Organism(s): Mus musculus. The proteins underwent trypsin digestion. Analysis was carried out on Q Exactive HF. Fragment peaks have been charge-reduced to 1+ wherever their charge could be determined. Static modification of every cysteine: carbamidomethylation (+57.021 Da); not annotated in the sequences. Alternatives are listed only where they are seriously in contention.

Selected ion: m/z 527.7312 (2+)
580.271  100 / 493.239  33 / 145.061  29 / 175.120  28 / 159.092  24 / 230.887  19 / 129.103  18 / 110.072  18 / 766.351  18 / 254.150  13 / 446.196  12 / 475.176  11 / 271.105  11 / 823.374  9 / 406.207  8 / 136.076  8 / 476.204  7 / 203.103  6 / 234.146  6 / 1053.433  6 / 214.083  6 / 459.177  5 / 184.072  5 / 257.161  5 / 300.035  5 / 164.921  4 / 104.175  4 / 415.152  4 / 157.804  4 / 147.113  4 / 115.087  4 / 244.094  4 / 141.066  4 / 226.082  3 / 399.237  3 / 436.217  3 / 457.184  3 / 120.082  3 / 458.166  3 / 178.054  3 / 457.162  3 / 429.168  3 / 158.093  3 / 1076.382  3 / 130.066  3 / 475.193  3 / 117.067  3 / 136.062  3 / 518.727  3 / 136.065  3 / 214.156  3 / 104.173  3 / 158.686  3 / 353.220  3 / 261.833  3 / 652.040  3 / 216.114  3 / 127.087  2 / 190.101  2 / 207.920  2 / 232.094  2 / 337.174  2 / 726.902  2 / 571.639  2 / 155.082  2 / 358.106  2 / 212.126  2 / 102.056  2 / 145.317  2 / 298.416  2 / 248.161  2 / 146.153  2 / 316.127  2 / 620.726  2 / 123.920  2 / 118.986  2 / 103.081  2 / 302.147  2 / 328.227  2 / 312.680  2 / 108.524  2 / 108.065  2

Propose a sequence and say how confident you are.
SGSGWSSSSGR
How sure: almost certain, 99%
Not ruled out: none

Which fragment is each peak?
- a2, 117.067
- b2, 145.061
- y1-17, 158.093
- immonium W, 159.092
- y1, 175.120
- b3-18, 214.083
- b3, 232.094
- b4-18, 271.105
- y3-17, 302.147
- y4, 406.207
- b5-18, 457.184
- b5, 475.193
- y5, 493.239
- p-18^2, 518.727
- y6, 580.271
- y7, 766.351
- y8, 823.374

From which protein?
Hornerin (HRNR, Q86YZ3, Homo sapiens), residues 1380 to 1390.